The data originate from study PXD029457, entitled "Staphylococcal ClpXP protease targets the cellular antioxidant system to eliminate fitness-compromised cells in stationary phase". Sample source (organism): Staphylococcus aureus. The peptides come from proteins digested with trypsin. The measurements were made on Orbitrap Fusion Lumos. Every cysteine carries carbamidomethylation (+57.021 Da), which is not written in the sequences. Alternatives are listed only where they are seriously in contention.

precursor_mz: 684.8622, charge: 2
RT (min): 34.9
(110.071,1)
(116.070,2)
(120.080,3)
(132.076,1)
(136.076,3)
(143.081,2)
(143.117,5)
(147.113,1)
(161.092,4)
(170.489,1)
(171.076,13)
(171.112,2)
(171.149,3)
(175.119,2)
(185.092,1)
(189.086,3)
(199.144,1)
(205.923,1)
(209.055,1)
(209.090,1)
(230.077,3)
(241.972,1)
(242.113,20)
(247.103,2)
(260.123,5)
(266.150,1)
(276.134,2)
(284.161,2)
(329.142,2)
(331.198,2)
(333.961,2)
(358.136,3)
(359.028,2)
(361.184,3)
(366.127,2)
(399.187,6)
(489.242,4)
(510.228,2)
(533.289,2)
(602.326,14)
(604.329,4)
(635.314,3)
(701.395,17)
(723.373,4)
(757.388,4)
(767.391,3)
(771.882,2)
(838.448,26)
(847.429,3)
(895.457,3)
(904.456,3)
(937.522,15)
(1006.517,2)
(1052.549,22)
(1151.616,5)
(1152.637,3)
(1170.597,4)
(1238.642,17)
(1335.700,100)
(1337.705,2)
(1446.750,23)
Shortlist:
* VVFQQYAGTEVK (0.90)
Calculated monoisotopic mass: 1367.7085 Da
Precursor error: +1.0 ppm
Intensity explained: 10%
Bonds covered: 6 of 11
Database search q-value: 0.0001
Neutral mass: 1367.710 Da
Ion assignments:
ion	m/z
y1	147.113
y5	533.289
y6	604.329
y7	767.391
y8	895.457
y10	1170.597
b2	199.144
b5	602.326
a2	171.149
F immonium	120.080
Y immonium	136.076